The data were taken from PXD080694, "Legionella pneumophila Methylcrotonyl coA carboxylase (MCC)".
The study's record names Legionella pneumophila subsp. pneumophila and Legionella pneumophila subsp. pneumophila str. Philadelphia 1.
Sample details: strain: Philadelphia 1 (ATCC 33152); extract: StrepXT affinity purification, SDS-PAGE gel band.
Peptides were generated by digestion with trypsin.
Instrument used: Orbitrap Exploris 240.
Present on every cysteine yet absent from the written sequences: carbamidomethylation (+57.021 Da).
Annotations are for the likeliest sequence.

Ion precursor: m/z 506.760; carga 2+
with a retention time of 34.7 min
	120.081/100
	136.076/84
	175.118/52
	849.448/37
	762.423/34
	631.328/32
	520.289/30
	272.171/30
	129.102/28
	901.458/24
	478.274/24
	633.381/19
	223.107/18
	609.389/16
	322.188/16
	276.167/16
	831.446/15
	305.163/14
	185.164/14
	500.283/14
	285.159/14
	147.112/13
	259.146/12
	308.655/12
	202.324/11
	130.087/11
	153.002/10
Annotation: y1 +R = 175.12, y2 +T = 276.17, y4 +LM = 520.29, y5 +I = 633.38, y6 +E = 762.42, y7 +S = 849.45, y7-H2O = 831.45, a2 = 223.11, Y immonium = 136.08
Leading candidate: YSEILMTR (99%)
Mods: none | Monoisotopic mass: 1011.5059 Da | Bonds covered: 6 of 7 | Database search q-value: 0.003 | Protein match: PhoH protein (Phosphate starvation inducible protein) (lpg2842, Q5ZRN8) | Residues: 306-313 | Species: Legionella pneumophila